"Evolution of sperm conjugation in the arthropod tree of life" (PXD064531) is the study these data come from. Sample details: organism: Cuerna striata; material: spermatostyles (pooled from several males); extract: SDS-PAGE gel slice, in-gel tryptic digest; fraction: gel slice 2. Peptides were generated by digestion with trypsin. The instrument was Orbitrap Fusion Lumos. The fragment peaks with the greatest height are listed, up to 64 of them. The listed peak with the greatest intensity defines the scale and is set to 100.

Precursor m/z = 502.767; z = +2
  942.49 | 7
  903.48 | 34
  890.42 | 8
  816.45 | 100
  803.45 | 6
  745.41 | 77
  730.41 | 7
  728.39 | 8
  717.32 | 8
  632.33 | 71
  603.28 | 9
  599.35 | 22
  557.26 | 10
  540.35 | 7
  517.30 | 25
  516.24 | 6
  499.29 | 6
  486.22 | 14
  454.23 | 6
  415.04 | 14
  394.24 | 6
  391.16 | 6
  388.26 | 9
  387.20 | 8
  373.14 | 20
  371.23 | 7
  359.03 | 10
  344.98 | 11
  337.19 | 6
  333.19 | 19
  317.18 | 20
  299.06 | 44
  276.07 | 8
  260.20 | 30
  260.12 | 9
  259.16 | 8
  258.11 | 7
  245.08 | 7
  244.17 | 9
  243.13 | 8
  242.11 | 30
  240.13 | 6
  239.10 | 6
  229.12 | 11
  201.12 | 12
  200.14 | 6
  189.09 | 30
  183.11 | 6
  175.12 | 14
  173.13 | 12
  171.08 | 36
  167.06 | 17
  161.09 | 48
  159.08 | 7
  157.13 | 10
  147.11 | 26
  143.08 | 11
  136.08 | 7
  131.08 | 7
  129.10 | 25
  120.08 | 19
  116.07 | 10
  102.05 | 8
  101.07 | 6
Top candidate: TSALDEQLK (confidence 0.99)
Theoretical neutral mass: 1003.5186 Da
Bond coverage: 8 of 8
From protein: Cadherin domain-containing protein (g.48676, A0A1B6GTV1)
Observed mass: 1003.519 Da
Residues the ladder does not order: none
Assignments: y_1 (147.11) | y_2 (260.20) | y_3 (388.26) | y_4 (517.30) | y_5 (632.33) | y_6 (745.41) | y_7 (816.45) | y_8 (903.48) | b_2 (189.09) | b_3 (260.12) | y_1-H2O (129.10) | y_3-NH3 (371.23) | y_4-H2O (499.29) | y_6-NH3 (728.39) | b_2-H2O (171.08) | b_3-H2O (242.11) | a_2 (161.09) | internal-SA-CO (131.08) | internal-SA (159.08) | internal-LD-CO (201.12) | internal-LD (229.12) | internal-DE (245.08) | internal-EQ (258.11) | internal-DEQ (373.14) | internal-LDEQ (486.22) | imm. Q (101.07) | imm. E (102.05)